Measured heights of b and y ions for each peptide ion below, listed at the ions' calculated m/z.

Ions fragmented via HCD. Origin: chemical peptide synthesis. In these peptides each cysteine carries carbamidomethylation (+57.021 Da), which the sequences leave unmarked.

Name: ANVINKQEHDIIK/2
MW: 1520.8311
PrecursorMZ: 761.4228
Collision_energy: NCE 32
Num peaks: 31
147.113 22 y1
186.087 100 b2
260.197 23 y2
285.156 86 b3
373.281 12 y3
398.240 10 b4
488.308 13 y4
505.785 3 y8^2+
512.283 2 b5
517.773 4 b9^2+
562.807 11 y9^2+
575.286 97 b10^2+
619.349 16 y10^2+
625.367 19 y5
631.828 26 b11^2+
640.378 2 b6
668.883 12 y11^2+
688.370 8 b12^2+
725.904 5 y12^2+
754.409 12 y6
768.436 5 b7
882.468 18 y7
897.479 7 b8
1010.563 17 y8
1034.538 5 b9
1124.606 50 y9
1149.565 12 b10
1237.690 22 y10
1262.649 9 b11
1336.758 4 y11
1375.733 3 b12

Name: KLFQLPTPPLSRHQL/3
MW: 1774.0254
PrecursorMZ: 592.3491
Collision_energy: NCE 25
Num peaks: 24
132.102 3 y1
242.186 3 b2
260.160 2 y2
315.702 1 b5^2+
364.229 13 b6^2+
414.753 3 b7^2+
425.748 4 y7^2+
463.279 3 b8^2+
474.275 100 y8^2+
511.805 2 b9^2+
517.313 3 b4
573.325 11 y10^2+
629.867 5 y11^2+
630.397 18 b5
640.353 5 y5
693.896 2 y12^2+
753.437 4 y6
758.443 9 b13^2+
767.430 12 y13^2+
823.972 11 y14^2+
828.498 40 b7
850.489 27 y7
947.542 14 y8
1145.643 2 y10

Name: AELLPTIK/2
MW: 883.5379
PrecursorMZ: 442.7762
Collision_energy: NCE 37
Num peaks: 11
147.113 18 y1
201.087 66 b2
229.652 3 y4^2+
260.197 33 y2
314.171 8 b3
361.245 17 y3
407.258 7 y7^2+
458.297 100 y4
571.381 18 y5
684.465 12 y6
813.508 2 y7

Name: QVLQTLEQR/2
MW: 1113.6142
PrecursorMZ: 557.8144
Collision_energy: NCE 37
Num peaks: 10
175.119 20 y1
228.134 23 b2
303.178 51 y2
341.218 8 b3
432.220 20 y3
545.304 27 y4
646.352 72 y5
774.410 53 y6
887.495 100 y7
986.563 8 y8

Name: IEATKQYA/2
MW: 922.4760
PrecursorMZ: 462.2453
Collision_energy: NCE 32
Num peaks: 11
243.134 100 b2
253.118 16 y2
314.171 8 b3
381.177 23 y3
415.219 4 b4
509.272 39 y4
543.314 3 b5
610.320 28 y5
671.372 17 b6
681.357 69 y6
810.399 39 y7

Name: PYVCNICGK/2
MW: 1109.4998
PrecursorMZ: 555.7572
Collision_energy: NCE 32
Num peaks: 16
147.113 20 y1
204.134 21 y2
261.123 89 b2
360.192 14 b3
364.165 58 y3
376.165 1 y6^2+
425.699 3 y7^2+
477.249 16 y4
507.231 6 y8^2+
520.222 5 b4
591.292 26 y5
634.265 8 b5
747.349 7 b6
751.323 72 y6
850.391 100 y7
1013.454 57 y8

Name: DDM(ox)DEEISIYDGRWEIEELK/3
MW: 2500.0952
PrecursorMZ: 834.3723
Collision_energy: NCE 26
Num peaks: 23
147.113 6 y1
231.061 8 b2
260.197 10 y2
378.097 16 b3
389.239 1 y3
493.124 13 b4
518.282 1 y4
580.309 12 y9^2+
622.166 9 b5
631.366 1 y5
637.822 7 y10^2+
719.354 32 y11^2+
751.209 14 b6
775.896 17 y12^2+
819.412 100 y13^2+
864.293 5 b7
875.954 63 y14^2+
940.475 54 y15^2+
946.488 1 y7
1004.997 35 y16^2+
1062.510 63 y17^2+
1136.028 9 y18^2+
1159.611 2 y9

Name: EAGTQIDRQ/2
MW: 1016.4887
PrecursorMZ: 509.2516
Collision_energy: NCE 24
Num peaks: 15
147.076 12 y1
201.087 16 b2
258.108 6 b3
303.178 23 y2
330.177 11 y5^2+
359.156 15 b4
380.701 9 y6^2+
409.212 19 y7^2+
418.204 100 y3
444.730 6 y8^2+
531.289 96 y4
659.347 87 y5
760.395 13 y6
817.416 53 y7
871.427 5 b8

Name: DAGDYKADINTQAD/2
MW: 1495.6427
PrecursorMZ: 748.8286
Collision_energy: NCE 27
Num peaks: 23
134.045 26 y1
187.071 56 b2
205.082 51 y2
244.093 20 b3
333.140 32 y3
359.120 45 b4
434.188 19 y4
522.183 21 b5
532.238 33 b10^2+
548.231 9 y5
582.762 100 b11^2+
646.791 20 b12^2+
650.278 11 b6
682.310 66 b13^2+
721.315 21 b7
836.342 39 b8
949.426 86 b9
975.474 11 y9
1063.469 69 b10
1138.537 7 y10
1164.517 34 b11
1292.575 14 b12
1310.586 7 y12

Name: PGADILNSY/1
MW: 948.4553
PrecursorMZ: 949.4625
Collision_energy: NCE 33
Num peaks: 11
155.081 5 b2
226.119 12 b3
269.113 2 y2
341.146 100 b4
383.156 2 y3
454.230 43 b5
496.240 2 y4
567.314 19 b6
609.324 1 y5
681.357 6 b7
768.389 4 b8

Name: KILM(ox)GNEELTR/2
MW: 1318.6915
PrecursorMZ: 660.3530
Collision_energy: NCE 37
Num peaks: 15
175.119 37 y1
242.186 15 b2
276.167 10 y2
355.270 10 b3
389.251 18 y3
483.221 2 y8^2+
518.293 21 y4
539.763 3 y9^2+
647.336 10 y5
761.379 11 y6
818.400 100 y7
931.455 6 b8
965.436 26 y8
1078.520 39 y9
1191.604 10 y10